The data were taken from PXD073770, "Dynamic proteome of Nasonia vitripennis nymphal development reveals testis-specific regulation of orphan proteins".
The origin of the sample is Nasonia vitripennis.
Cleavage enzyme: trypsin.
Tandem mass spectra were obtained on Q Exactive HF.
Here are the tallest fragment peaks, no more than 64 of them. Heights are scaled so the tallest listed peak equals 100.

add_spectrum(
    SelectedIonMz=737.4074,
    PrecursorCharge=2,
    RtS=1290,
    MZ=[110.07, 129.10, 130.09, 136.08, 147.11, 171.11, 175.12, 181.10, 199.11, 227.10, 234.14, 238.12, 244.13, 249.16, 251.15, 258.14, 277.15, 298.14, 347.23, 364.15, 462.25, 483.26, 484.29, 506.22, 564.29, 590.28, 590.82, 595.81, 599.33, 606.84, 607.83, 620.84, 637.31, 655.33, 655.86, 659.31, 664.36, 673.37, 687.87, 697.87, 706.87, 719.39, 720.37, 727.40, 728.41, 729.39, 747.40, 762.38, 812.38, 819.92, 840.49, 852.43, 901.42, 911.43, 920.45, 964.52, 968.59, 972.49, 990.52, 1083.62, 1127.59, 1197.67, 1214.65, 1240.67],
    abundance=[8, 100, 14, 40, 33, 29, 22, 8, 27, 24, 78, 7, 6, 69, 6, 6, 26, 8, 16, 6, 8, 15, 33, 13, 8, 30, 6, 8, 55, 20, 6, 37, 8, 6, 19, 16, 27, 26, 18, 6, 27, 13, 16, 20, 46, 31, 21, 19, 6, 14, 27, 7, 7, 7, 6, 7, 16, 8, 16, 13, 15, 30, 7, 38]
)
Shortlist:
1. YLNDKLKDHISK - 99%
Calculated monoisotopic mass: 1472.7987 Da
Bonds covered: 10 of 11
Protein match: Heat shock protein 83 (100114164, A0A7M7G1R4)
Location: 623-634
Order not shown by the fragments: K7-D8
Interpreted peaks:
- 110.07: imm(H)
- 129.10: y1-H2O+
- 130.09: y1-NH3+
- 136.08: imm(Y)
- 147.11: y1+
- 234.14: y2+
- 244.13: internal-DK
- 249.16: a2+
- 251.15: internal-HI
- 277.15: b2+
- 347.23: y3+
- 484.29: y4+
- 506.22: b4+
- 564.29: b9++
- 590.82: y10-NH3++
- 599.33: y10++
- 620.84: b10++
- 655.86: y11++
- 664.36: b11++
- 727.40: y6+
- 728.41: p-H2O++
- 729.39: b6-H2O+
- 747.40: b6+
- 840.49: y7+
- 968.59: y8+
- 990.52: b8+
- 1083.62: y9+
- 1127.59: b9+
- 1197.67: y10+
- 1240.67: b10+